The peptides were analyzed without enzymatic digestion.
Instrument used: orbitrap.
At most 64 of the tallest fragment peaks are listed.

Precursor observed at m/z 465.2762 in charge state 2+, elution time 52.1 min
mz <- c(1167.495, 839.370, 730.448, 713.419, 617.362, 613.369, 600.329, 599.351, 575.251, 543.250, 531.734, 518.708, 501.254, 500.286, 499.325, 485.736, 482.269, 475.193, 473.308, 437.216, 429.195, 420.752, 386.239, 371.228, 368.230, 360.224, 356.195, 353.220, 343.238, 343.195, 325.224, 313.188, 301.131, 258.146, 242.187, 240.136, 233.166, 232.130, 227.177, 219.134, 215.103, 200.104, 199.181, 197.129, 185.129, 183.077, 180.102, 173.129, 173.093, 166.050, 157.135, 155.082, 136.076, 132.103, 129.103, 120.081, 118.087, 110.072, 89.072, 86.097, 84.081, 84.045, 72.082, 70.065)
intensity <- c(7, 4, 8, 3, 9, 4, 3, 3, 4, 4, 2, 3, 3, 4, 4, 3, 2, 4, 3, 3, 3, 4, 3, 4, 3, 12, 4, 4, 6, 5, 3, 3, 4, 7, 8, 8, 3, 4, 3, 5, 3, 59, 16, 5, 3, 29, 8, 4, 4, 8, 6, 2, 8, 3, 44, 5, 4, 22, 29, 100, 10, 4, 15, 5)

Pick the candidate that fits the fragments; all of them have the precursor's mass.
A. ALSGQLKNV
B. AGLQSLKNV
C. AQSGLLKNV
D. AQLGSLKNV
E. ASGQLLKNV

D = AQLGSLKNV.

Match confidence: 0.99
Explained peaks:
118.087  y1
232.130  y2
360.224  y3
473.308  y4
617.362  y6
730.448  y7
200.104  b2
313.188  b3
215.103  y2-NH3
343.195  y3-NH3
599.351  y6-H2O
713.419  y7-NH3
420.752  y8-H2O 2+
183.077  b2-NH3
240.136  internal LGS-H2O
242.187  internal LK
258.146  internal LGS
371.228  internal LGSL
386.239  internal GSLK
72.082  immonium V
84.045  immonium Q-NH3
84.081  immonium K-NH3
86.097  immonium L/I